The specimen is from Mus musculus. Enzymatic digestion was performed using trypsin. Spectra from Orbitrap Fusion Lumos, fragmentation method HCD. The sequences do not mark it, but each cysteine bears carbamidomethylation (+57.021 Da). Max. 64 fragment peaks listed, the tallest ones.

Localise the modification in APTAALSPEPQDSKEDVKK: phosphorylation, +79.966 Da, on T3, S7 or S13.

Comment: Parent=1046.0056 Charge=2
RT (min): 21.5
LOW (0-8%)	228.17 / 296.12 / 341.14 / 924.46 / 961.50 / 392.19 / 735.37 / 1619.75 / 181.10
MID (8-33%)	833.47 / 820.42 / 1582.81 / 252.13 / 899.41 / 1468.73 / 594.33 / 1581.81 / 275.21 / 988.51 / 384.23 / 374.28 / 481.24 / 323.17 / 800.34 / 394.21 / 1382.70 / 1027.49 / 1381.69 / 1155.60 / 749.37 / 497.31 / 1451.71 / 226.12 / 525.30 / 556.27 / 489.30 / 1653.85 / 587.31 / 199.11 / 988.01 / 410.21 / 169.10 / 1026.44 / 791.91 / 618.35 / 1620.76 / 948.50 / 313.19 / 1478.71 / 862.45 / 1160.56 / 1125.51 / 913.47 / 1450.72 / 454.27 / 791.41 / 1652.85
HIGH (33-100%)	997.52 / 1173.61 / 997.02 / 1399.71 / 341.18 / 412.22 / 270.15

There is a fit between b3 at 270.15, b4 at 341.18 and b5 at 412.22 and S7, and none between b3 at 270.15, b4 at 341.18 and b5 at 412.22 and T3. Modification at S7 explains y7 at 833.47, y10 at 1173.61 and y12 at 1399.71; modification at S13 does not. The modification is assigned to S7: APTAALS(ph)PEPQDSKEDVKK.

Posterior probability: 0.99
Assigned peaks: 169.10 b2, 181.10 int. PT-H2O, 199.11 int. PT, 226.12 int. PQ, 228.17 int. VK, 252.13 b3-H2O, 270.15 b3, 275.21 y2, 313.19 a4, 323.17 b4-H2O, 341.14 int. PQD, 341.18 b4, 374.28 y3, 384.23 a5, 394.21 b5-H2O, 412.22 b5, 454.27 int. PTAAL, 489.30 y4, 497.31 a6, 525.30 b6, 556.27 int. PQDSK, 587.31 y10^2, 594.33 b7-H3PO4, 618.35 y5, 791.41 y14-H3PO4^2, 791.91 y14-H3PO4^2 13C, 820.42 b9-H3PO4, 833.47 y7, 862.45 y16-H3PO4^2, 948.50 y8, 961.50 y18-H3PO4^2, 997.02 precursor-H3PO4^2, 997.52 precursor-H3PO4^2 13C, 1125.51 b11-H2O, 1155.60 y10-H2O, 1160.56 b12-H3PO4, 1173.61 y10, 1381.69 y12-H2O, 1382.70 y12-H2O 13C, 1399.71 y12, 1468.73 y13-H3PO4, 1581.81 y14-H3PO4, 1582.81 y14-H3PO4 13C, 1619.75 b16-H3PO4, 1620.76 b16-H3PO4 13C, 1652.85 y15-H3PO4, 1653.85 y15-H3PO4 13C